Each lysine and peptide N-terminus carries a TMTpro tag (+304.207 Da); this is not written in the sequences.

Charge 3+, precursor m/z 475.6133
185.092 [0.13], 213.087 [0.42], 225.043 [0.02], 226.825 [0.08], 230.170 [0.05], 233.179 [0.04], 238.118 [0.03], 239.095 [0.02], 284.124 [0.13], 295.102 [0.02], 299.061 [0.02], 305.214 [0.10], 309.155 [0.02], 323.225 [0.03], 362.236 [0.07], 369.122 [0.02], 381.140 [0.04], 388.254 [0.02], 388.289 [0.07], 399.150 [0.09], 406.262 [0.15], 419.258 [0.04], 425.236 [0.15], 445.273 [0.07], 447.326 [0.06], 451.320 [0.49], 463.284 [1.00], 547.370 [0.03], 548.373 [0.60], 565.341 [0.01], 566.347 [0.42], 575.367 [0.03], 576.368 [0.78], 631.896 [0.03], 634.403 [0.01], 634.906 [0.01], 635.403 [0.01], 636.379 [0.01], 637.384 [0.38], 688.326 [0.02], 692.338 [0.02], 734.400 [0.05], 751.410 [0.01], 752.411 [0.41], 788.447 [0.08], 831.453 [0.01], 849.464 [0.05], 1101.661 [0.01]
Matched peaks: y1 +K 451.320 | y2 +D 566.347 | y3 +A 637.384 | y4 +D 752.411 | y5 +P 849.464 | y5^2 425.236 | b1 +T 406.262 | b2 +G 463.284 | b3 +I 576.368 | b5 +PD 788.447 | y4-H2O 734.400 | y5-H2O 831.453 | b2-H2O 445.273 | a3 548.373 | internal PD-CO 185.092 | internal PD 213.087 | internal PDA 284.124 | internal PDAD 399.150 | tag ion 305.214
Proposed peptide: TGIPDADK 99%
Modifications: only the fixed ones
Formula: C50[13C]14H107N11[15N]4O20
Theoretical neutral mass: 1423.8168 Da
Matched intensity: 86%
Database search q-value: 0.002
Precursor neutral mass: 1423.818 Da

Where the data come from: The proteins had been digested by trypsin. Data acquired on Orbitrap Fusion Lumos.